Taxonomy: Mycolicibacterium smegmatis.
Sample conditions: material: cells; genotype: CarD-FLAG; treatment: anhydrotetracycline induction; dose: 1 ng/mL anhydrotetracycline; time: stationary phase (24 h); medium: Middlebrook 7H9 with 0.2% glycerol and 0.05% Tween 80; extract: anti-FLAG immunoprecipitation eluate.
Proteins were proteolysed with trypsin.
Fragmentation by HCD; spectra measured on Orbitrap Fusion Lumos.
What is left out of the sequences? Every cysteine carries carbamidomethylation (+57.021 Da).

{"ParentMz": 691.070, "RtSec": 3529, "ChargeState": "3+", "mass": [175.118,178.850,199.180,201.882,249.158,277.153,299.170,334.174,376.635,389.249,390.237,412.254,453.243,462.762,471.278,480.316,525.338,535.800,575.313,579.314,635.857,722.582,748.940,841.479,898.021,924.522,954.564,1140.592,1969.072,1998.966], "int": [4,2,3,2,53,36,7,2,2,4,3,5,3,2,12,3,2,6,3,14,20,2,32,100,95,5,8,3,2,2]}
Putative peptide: YLIGQLLLSEPARVETLR [almost certain, 99%]
Calculated mass: 2070.1837 Da
Interpreted peaks:
175.118	y1
389.249	y3
471.278	y8²⁺
535.800	y9²⁺
579.314	y10²⁺
635.857	y11²⁺
748.940	y13²⁺
841.479	y15²⁺
898.021	y16²⁺
954.564	y17²⁺
277.153	b2
390.237	b3
575.313	b5
924.522	y8-NH3
462.762	y8-NH3²⁺
1140.592	y10-NH3
249.158	a2
299.170	IGQ internal
412.254	LIGQ internal